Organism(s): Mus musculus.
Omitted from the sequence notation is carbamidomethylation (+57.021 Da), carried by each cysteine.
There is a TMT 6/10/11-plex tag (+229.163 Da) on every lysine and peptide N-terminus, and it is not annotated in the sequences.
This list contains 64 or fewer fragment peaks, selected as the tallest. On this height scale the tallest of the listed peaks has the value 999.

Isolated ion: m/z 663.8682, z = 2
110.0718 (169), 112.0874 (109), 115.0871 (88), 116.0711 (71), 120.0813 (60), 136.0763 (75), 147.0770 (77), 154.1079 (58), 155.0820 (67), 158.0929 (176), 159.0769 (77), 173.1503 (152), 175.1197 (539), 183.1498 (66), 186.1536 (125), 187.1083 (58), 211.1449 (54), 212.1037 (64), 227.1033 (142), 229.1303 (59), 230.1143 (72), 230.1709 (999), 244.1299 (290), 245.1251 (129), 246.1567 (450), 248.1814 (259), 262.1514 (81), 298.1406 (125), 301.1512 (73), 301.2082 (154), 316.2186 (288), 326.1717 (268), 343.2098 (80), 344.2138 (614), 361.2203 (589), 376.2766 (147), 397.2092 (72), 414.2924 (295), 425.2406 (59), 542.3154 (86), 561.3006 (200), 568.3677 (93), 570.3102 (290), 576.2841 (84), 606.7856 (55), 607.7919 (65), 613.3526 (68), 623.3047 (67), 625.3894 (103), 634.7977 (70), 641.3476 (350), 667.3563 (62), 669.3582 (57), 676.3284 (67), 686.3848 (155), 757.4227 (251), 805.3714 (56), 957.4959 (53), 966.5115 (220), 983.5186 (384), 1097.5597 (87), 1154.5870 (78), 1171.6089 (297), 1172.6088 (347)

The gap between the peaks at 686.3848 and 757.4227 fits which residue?
The peaks are 71.0379 apart, matching alanine (A) with residue mass 71.0371.

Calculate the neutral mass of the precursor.
Subtract 1.00728 from the m/z and multiply the result by 2: 1325.722 Da.

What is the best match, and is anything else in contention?
NPEAPLN(deam)VSR - 0.99

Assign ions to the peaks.
112.0874 [imm(R-17)], 158.0929 [y1-17], 175.1197 [y1], 230.1709 [tag ion], 245.1251 [y2-17], 262.1514 [y2], 298.1406 [internal PEA], 316.2186 [a1], 326.1717 [internal PLN(deam)], 343.2098 [y3-18], 344.2138 [b1], 361.2203 [y3], 397.2092 [internal APLN(deam)], 425.2406 [internal PLN(deam)V], 542.3154 [a3], 570.3102 [b3], 613.3526 [a4], 623.3047 [internal PEAPLN(deam)], 641.3476 [b4], 669.3582 [y6-17], 686.3848 [y6], 757.4227 [y7], 966.5115 [b7], 983.5186 [y9]